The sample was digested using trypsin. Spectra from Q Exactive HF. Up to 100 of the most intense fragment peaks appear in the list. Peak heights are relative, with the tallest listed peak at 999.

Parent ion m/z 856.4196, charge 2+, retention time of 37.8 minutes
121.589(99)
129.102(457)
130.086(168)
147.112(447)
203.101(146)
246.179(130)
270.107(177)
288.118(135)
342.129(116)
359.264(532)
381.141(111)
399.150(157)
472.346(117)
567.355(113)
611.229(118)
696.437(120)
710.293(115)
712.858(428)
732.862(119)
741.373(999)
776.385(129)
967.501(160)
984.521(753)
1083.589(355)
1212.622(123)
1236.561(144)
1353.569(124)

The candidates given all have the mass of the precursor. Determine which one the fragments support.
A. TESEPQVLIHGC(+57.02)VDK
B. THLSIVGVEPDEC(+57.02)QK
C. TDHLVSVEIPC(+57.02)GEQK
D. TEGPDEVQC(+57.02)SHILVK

D; TEGPDEVQC(+57.02)SHILVK.

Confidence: secure, 99%
Peaks accounted for: [(129.102, "y1-H2O"), (130.086, "y1-NH3"), (147.112, "y1"), (203.101, "a2"), (246.179, "y2"), (270.107, "b3-H2O"), (288.118, "b3"), (342.129, "int(PDE)"), (359.264, "y3"), (399.150, "int(EGPD)"), (472.346, "y4"), (611.229, "b6-H2O"), (696.437, "y6"), (710.293, "b7-H2O"), (712.858, "y12 2+"), (732.862, "y13-NH3 2+"), (741.373, "y13 2+"), (967.501, "y8-NH3"), (984.521, "y8"), (1083.589, "y9"), (1212.622, "y10"), (1353.569, "b12")]